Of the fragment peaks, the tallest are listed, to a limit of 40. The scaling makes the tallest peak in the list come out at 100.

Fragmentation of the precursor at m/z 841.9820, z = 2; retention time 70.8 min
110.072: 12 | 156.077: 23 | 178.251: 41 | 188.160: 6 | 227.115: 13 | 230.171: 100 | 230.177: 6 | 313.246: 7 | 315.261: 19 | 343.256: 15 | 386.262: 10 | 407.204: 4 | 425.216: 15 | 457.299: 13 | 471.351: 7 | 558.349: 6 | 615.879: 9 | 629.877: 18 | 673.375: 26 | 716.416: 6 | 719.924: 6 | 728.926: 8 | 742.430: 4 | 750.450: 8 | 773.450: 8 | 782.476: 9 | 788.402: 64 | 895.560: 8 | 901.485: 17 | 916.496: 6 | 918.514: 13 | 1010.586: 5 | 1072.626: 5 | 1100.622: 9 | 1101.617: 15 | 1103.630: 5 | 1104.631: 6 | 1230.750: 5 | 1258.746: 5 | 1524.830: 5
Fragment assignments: 230.171 [whole tag]; 788.402 [b5]; 673.375 [b4]; 156.077 [y1]; 315.261 [a1]; 629.877 [b7++]; 901.485 [b6]; 343.256 [b1]; 425.216 [y4]; 227.115 [y2]; 457.299 [b2]; 110.072 [imm H]; 782.476 [y5]; 895.560 [y6]; 728.926 [b9++]; 471.351 [internal IK(+229.16)]; 719.924 [b9-H2O++]; 558.349 [b3]; 1230.750 [a7]; 1258.746 [b7]; 1010.586 [y7]; 407.204 [y4-H2O]
Best candidate: (+229.16)-LNTDDIK(+229.16)PTAH
Chance of being right: 99%
Formula: C68[13C]8H125N17[15N]2O23; Calculated monoisotopic mass: 1681.9405 Da; Intensity explained: 70%; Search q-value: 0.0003; Organism: Desulfitobacterium hafniense; Measured neutral mass: 1681.949 Da; Specificity: one end was not made by the enzyme; Order taken from the database: P8-T9

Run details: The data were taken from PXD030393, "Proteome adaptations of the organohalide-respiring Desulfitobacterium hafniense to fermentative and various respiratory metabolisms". The sample was taken from Desulfitobacterium hafniense DCB-2. Experimental condition: strain: DCB-2; material: cells; extract: OFF-Gel peptide fraction; fraction: 05. The protease here was trypsin. Spectra from Orbitrap Fusion Lumos, fragmentation method HCD.